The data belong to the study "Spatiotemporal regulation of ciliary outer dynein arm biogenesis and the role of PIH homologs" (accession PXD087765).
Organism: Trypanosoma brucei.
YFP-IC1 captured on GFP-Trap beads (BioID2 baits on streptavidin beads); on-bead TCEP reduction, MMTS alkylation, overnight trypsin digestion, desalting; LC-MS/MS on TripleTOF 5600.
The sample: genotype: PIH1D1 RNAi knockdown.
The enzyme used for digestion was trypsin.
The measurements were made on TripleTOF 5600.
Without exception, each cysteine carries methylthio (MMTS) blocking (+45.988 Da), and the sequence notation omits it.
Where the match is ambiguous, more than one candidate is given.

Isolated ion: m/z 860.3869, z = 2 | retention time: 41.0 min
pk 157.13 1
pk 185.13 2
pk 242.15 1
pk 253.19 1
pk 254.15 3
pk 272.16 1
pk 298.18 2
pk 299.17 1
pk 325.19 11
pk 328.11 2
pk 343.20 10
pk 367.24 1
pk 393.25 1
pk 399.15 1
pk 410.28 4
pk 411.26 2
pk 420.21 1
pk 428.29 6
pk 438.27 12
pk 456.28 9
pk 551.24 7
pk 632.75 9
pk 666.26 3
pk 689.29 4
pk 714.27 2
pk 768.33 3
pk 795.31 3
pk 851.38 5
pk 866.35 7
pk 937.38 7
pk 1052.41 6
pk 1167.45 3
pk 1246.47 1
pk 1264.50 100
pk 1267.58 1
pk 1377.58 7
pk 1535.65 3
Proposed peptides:
* ALGTLPDDAAEDMMNR, very strong, 99%
PTMs: none
Precursor mass error: -0.7 ppm
Share of listed intensity explained: 94%
Source protein: Ubiquitin-like protein, putative (Tb11.02.1600, Q386A3)
Protein's organism: Trypanosoma brucei
Neutral mass: 1718.759 Da
Order not shown by the fragments: A1-L2, M14-R16
Labelled peaks: y3 (420.21), y4 (551.24), y5 (666.26), y6 (795.31), y7 (866.35), y8 (937.38), y9 (1052.41), y10 (1167.45), y11 (1264.50), y11(2+) (632.75), y12 (1377.58), y12(2+) (689.29), y14 (1535.65), y14(2+) (768.33), b2 (185.13), b3 (242.15), b4 (343.20), b5 (456.28), y11-H2O (1246.47), b4-H2O (325.19), b5-H2O (438.27), a2 (157.13), a5 (428.29), p-H2O(2+) (851.38), int(LGT-H2O) (254.15), int(LGT) (272.16), int(PDD) (328.11), int(PDDA) (399.15)